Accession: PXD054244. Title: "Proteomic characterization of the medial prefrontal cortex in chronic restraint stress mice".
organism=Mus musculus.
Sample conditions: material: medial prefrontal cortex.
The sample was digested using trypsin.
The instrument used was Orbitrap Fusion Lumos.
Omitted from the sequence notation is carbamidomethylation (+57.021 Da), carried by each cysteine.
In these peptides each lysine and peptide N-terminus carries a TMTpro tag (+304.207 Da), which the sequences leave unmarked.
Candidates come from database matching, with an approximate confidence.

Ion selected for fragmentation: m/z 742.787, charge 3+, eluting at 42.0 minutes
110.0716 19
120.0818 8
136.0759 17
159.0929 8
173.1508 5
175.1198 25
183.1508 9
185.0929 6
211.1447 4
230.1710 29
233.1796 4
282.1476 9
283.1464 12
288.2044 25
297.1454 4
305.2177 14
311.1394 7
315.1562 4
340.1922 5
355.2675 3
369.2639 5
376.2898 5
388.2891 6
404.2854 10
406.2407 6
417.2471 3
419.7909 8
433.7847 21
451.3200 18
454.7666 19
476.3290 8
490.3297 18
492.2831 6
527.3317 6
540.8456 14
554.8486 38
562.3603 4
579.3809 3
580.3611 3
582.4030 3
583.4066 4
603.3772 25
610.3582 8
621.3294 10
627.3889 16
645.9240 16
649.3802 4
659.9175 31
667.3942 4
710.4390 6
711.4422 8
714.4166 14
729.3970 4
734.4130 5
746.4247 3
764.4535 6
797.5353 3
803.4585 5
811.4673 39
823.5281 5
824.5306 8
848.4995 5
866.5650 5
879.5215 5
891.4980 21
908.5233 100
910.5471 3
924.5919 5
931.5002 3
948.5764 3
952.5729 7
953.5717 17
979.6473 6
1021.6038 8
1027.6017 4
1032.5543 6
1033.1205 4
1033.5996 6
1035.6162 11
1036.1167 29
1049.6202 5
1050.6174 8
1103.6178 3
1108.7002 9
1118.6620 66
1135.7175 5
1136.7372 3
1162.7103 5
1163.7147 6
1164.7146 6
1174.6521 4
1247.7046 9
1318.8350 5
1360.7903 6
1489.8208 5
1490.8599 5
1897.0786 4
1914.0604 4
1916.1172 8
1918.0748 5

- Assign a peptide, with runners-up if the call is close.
  KELEPLPPSPLELR
Match confidence: almost certain

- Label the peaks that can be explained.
  175.1198 -> y1 +R | 288.2044 -> y2 +L | 417.2471 -> y3 +E | 627.3889 -> y5 +PL | 714.4166 -> y6 +S | 811.4673 -> y7 +P | 406.2407 -> y7++ | 908.5233 -> y8 +P | 454.7666 -> y8++ | 1021.6038 -> y9 +L | 1118.6620 -> y10 +P | 1247.7046 -> y11 +E | 1360.7903 -> y12 +L | 1489.8208 -> y13 +E | 369.2639 -> b1++ +K | 866.5650 -> b2 +E | 433.7847 -> b2++ | 979.6473 -> b3 +L | 490.3297 -> b3++ | 1108.7002 -> b4 +E | 554.8486 -> b4++ | 603.3772 -> b5++ +P | 1318.8350 -> b6 +L | 659.9175 -> b6++ | 610.3582 -> y5-NH3 | 891.4980 -> y8-NH3 | 183.1508 -> int PL-CO | 185.0929 -> int PS | 211.1447 -> int PL | 282.1476 -> int PPS | 492.2831 -> int PLPPS | 621.3294 -> int PPSPLE | 305.2177 -> tag ion

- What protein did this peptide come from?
  Adhesion G protein-coupled receptor B1 (Adgrb1, Q3UHD1), residues 1544 to 1557.

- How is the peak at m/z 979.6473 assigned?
  m/z 979.6473 corresponds to b3, i.e. the first 3 residues (KEL), charge 1+.

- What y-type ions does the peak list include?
  y1, y2, y3, y5, y6, y7, y8, y9, y10, y11, y12 and y13.

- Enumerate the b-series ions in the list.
  b1, b2, b3, b4, b5 and b6.